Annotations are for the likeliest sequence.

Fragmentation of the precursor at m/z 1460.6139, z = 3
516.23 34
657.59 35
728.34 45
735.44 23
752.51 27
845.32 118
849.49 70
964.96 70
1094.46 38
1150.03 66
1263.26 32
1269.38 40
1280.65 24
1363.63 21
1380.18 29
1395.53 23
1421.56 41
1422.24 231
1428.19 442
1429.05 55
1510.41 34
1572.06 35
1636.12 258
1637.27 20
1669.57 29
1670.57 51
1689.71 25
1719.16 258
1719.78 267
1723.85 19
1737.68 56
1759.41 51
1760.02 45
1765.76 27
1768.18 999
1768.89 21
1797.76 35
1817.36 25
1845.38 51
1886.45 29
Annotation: 735.44 y7, 849.49 y8 +N, 1797.76 y16, 964.96 y17(2+) +M, 1636.12 y28(2+), 1719.78 y29(2+) +S[Phospho], 1768.18 y30(2+) +P, 845.32 b8, 1380.18 y24-H3PO4(2+), 1670.57 y29-H3PO4(2+), 1719.16 y30-H3PO4(2+), 1768.89 y31-H3PO4(2+), 728.34 b7-H2O, 1723.85 b16-H3PO4, 1428.19 prec-H3PO4(3+)
Likeliest peptide: FIVTLDGVPS[Phospho]PPGYMS[Phospho]DQEEEMC[Carbamidomethyl]FEGMKPVNQTSASNK (prob. 0.85)
Modified residues: phosphorylation on S10, phosphorylation on S16 and carbamidomethylation on C23
Molecular formula: C181H281N45O69P2S4
Calculated mass: 4378.8221 Da
Error: -0.5 ppm
Cleavages seen: 7 of 37
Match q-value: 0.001
From protein: Zinc finger CCCH domain-containing protein 14 (Zc3h14, Q8BJ05)
Order not shown by the fragments: F1-V8, P11-E21, C23-V30, Q32-K38

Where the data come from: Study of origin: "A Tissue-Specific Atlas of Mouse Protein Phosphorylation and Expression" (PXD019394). Source organism: Mus musculus. Recorded for this sample: run type: fraction series; material: testis; extract: phosphopeptides, SCX-IMAC enrichment; fraction: 4. The protein sample was treated with trypsin for digestion. The mass spectrometer used was LTQ Orbitrap, with CID as the fragmentation method. Fragment masses are of low resolution, good to about 0.5 m/z.